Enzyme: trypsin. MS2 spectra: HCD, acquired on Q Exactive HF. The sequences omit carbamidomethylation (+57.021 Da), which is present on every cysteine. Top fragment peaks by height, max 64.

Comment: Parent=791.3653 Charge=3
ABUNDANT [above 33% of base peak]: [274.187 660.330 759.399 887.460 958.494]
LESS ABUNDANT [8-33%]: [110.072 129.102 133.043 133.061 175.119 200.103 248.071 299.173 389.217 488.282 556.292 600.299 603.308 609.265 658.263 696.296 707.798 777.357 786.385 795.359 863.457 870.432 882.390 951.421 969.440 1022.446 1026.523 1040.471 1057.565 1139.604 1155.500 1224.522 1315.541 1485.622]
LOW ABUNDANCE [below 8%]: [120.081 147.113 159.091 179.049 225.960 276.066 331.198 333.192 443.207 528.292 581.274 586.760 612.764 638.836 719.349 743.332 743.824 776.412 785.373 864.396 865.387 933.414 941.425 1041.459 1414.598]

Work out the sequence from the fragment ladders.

The neutral mass of the precursor (m/z 791.3653, 3+) is 2371.074 Da.

y ladder, starting at 19.018 for water plus a proton, read from the C-terminus:
y1 175.119: +156.101 = R
y2 274.187: +99.068 = V
y3 389.217: +115.030 = D
y4 488.282: +99.065 = V
y5 603.308: +115.026 = D
y6 660.330: +57.022 = G
y7 759.399: +99.069 = V
y8 887.460: +128.061 = Q
y9 958.494: +71.034 = A
y10 1057.565: +99.071 = V
Spacing between the final y ion and MH+: 1314.52 = a stretch that the mass alone does not identify

b fragments, read from the N-terminus, starting with one proton (1.007):
b 609.265: +608.258 = a stretch that the mass alone does not identify
b 696.296: +87.031 = S
b 795.359: +99.063 = V
b 882.390: +87.031 = S
b 969.440: +87.050 = S
b 1040.471: +71.031 = A
b 1155.500: +115.029 = possibly D
b 1315.541: +160.041 = C(+57.02)
b 1414.598: +99.057 = V
b 1485.622: +71.024 = A

Reading, N- to C-terminus: [608.258 Da]SVSSA[115.029 Da]CVAQVGDVDVR (unresolved stretches are given as masses).

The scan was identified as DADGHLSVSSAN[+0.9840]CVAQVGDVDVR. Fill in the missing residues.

The gap of 608.258 is DADGHL, calculated 608.255.
The gap of 115.029 is N[+0.9840], calculated 115.027.
Its calculated mass is 2371.071 Da, and the precursor gives 2371.074.

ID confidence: almost certain
Labelled peaks: 660.330 -> y6; 958.494 -> y9; 759.399 -> y7; 274.187 -> y2; 887.460 -> y8; 1040.471 -> b11; 1057.565 -> y10; 795.359 -> b8; 777.357 -> b8-H2O; 1315.541 -> b13; 882.390 -> b9; 1022.446 -> b11-H2O; 488.282 -> y4; 175.119 -> y1; 870.432 -> y8-NH3; 696.296 -> b7; 600.299 -> y11-H2O(2+); 609.265 -> b6; 200.103 -> internal AQ; 658.263 -> b13(2+); 248.071 -> internal N[+0.9840]C-CO; 110.072 -> Imm-H; 1155.500 -> b12; 707.798 -> b14(2+); 603.308 -> y5; 951.421 -> b10-H2O; 133.043 -> Imm-C(cam); 389.217 -> y3; 299.173 -> internal VAQ; 969.440 -> b10; 1485.622 -> b15; 1414.598 -> b14; 785.373 -> precursor-H2O(3+); 1041.459 -> b21-NH3(2+); 276.066 -> internal N[+0.9840]C; 743.332 -> b15(2+); 864.396 -> b9-H2O